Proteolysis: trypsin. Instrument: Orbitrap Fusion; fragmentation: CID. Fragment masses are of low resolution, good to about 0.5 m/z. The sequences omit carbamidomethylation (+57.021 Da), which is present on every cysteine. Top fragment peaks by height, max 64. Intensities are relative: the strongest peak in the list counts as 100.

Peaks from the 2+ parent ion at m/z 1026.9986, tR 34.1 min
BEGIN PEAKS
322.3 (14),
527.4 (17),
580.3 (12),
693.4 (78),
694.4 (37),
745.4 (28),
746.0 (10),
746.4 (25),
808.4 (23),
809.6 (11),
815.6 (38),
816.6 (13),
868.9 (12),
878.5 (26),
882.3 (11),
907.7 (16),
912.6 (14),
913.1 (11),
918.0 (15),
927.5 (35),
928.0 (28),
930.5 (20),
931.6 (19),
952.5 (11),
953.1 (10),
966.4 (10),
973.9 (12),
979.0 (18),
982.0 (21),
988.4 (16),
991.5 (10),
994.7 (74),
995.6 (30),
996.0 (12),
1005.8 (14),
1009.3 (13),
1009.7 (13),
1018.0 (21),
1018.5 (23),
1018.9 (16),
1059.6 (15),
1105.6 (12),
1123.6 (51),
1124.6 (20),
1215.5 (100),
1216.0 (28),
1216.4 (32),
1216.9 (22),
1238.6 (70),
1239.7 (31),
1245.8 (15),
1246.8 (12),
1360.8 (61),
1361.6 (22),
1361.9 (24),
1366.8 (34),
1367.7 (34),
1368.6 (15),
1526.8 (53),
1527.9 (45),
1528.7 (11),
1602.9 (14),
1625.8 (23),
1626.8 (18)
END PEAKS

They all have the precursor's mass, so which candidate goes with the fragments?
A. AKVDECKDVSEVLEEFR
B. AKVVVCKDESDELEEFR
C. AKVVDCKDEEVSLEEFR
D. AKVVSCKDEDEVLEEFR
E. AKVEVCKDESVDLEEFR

(E)
How many b and y ions match? 7 for A, 7 for B, 7 for C, 7 for D and 20 for E.

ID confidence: very strong
Fragment ions:
- 322.3: y2
- 527.4: b5
- 580.3: y4
- 693.4: y5
- 694.4: y5 isotope
- 808.4: y6
- 809.6: y6 isotope
- 815.6: b7
- 816.6: b7 isotope
- 907.7: y7
- 912.6: b8-H2O
- 927.5: y15 2+
- 930.5: b8
- 991.5: y16 2+
- 994.7: y8
- 995.6: y8 isotope
- 1018.0: precursor-H2O 2+
- 1059.6: b9
- 1123.6: y9
- 1124.6: y9 isotope
- 1238.6: y10
- 1239.7: y10 isotope
- 1245.8: b11
- 1246.8: b11 isotope
- 1360.8: b12
- 1361.6: b12 isotope
- 1366.8: y11
- 1367.7: y11 isotope
- 1526.8: y12
- 1527.9: y12 isotope
- 1602.9: b14
- 1625.8: y13
- 1626.8: y13 isotope